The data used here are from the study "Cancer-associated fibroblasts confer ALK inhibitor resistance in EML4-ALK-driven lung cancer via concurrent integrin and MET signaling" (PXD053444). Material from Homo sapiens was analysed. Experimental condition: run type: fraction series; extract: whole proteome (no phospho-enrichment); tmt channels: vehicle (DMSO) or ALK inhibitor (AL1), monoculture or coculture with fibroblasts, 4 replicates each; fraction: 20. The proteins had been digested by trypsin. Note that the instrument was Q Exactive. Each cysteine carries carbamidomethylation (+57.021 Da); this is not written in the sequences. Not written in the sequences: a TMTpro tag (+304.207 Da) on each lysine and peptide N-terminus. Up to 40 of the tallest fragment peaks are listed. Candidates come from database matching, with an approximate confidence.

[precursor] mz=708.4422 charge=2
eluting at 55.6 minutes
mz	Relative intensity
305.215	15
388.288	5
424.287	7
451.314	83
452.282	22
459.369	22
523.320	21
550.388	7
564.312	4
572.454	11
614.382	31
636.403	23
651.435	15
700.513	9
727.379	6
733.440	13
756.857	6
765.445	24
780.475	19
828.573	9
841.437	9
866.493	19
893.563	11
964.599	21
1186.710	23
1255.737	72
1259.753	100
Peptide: FAIETVK
Posterior probability: 99%
PTMs: only the fixed ones | Chemical formula: C54[13C]14H112N10[15N]4O17 | Error: +1.2 ppm | Explained intensity: 33% | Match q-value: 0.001 | Protein match: Poly(A) RNA polymerase, mitochondrial (MTPAP, Q9NVV4) | Organism: Homo sapiens | Measured neutral mass: 1414.870 Da
Peak annotations: 765.445 b4, 636.403 b3, 452.282 b1, 964.599 y6, 523.320 b2, 866.493 b5, 780.475 y4, 305.215 intact tag, 651.435 y3, 893.563 y5, 550.388 y2, 424.287 a1